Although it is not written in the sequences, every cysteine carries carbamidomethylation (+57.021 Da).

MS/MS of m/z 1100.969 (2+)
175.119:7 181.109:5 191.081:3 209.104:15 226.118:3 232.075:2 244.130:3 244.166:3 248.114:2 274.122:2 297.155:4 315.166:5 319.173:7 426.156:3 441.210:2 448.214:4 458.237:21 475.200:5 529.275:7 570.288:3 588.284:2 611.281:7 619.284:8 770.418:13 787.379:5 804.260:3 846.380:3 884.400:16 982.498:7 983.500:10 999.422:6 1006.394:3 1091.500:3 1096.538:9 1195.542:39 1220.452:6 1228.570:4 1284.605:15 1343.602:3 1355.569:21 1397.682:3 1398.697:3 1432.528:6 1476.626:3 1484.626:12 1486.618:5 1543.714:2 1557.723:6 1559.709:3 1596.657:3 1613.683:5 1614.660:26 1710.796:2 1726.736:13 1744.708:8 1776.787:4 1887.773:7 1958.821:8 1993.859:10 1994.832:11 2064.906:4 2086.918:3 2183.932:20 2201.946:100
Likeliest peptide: DKACIEECPVDCIYEGSR (near certain)
Bond coverage: 13 of 17
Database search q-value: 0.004
Protein's organism: Streptomyces rimosus
Ions assigned:
ion	m/z
y1+ +R	175.119
y3+ +GS	319.173
y4+ +E	448.214
y5+ +Y	611.281
y7+ +CI	884.400
y8+ +D	999.422
y10+ +PV	1195.542
y11+ +C	1355.569
y12+ +E	1484.626
y13+ +E	1613.683
y14+ +I	1726.736
b2+ +DK	244.130
b3+ +A	315.166
b4+ +C	475.200
b5+ +I	588.284
b7+ +EE	846.380
b8+ +C	1006.394
y13-NH3+	1596.657
b2-H2O+	226.118
b3-H2O+	297.155

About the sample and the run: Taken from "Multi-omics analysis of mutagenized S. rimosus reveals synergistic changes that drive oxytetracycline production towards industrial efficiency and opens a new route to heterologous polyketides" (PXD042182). Organism: Streptomyces rimosus subsp. rimosus. Experimental condition: material: cells. The peptides result from digestion with trypsin. Instrument for these spectra: Q Exactive HF. The software merged each recognised isotope cluster into one peak at charge 1.